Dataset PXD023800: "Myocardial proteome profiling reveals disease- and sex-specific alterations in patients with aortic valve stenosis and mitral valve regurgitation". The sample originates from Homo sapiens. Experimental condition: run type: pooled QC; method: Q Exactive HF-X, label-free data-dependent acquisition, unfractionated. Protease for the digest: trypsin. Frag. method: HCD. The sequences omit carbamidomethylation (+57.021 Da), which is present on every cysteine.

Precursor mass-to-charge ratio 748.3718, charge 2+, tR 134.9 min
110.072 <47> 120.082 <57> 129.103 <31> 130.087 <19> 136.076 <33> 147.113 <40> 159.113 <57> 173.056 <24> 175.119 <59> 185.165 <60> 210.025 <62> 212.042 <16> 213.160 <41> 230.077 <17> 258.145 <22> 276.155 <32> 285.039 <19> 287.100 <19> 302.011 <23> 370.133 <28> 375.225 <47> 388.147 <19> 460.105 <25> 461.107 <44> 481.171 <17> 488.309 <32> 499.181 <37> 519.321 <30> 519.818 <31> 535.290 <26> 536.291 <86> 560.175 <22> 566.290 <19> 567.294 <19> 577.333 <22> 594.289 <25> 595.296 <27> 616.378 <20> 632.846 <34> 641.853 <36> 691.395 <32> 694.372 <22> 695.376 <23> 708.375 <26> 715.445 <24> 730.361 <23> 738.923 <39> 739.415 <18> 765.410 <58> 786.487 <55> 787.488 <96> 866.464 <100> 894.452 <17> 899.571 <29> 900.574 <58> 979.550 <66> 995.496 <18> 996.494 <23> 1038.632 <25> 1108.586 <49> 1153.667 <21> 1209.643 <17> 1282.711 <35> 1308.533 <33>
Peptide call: DGGGTEITNYIVEK
Est. probability: 99%
Molecular formula: C64H102N16O25 | Mass error: +5.9 ppm | Explained intensity: 31% | Cleavages seen: 11 of 13
Annotated peaks: 129.10 = y1-H2O, 130.09 = y1-NH3, 136.08 = imm Y, 147.11 = y1, 173.06 = b2, 230.08 = b3, 258.15 = y2-H2O, 276.16 = y2, 287.10 = b4, 370.13 = b5-H2O, 375.23 = y3, 388.15 = b5, 488.31 = y4, 499.18 = b6-H2O, 765.41 = y6, 866.46 = y7, 979.55 = y8, 1108.59 = y9, 1209.64 = y10